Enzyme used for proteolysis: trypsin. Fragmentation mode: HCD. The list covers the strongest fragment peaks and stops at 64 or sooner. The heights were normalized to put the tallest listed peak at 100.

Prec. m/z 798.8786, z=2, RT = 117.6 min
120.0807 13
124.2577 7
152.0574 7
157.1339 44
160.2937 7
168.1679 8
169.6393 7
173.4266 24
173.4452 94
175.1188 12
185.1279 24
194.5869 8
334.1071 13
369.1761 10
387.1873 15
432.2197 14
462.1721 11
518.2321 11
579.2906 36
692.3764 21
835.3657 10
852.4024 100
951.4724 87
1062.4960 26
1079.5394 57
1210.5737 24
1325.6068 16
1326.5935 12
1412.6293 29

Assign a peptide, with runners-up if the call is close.
#1 ALSDMQVC(+57.02)LFQER | high

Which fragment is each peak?
120.08: imm F | 157.13: a2 | 175.12: y1 | 185.13: b2 | 334.11: internal SDM | 369.18: b4-H2O | 387.19: b4 | 432.22: y3 | 518.23: b5 | 579.29: y4 | 692.38: y5 | 852.40: y6 | 951.47: y7 | 1062.50: y8-NH3 | 1079.54: y8 | 1210.57: y9 | 1325.61: y10 | 1412.63: y11

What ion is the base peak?
Ion y6 is the peak at m/z 852.4024: the last 6 residues (CLFQER), charge 1+.

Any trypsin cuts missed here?
No.

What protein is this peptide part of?
Coiled-coil domain-containing protein 77 (Ccdc77, Q9CZH8), residues 112 to 124.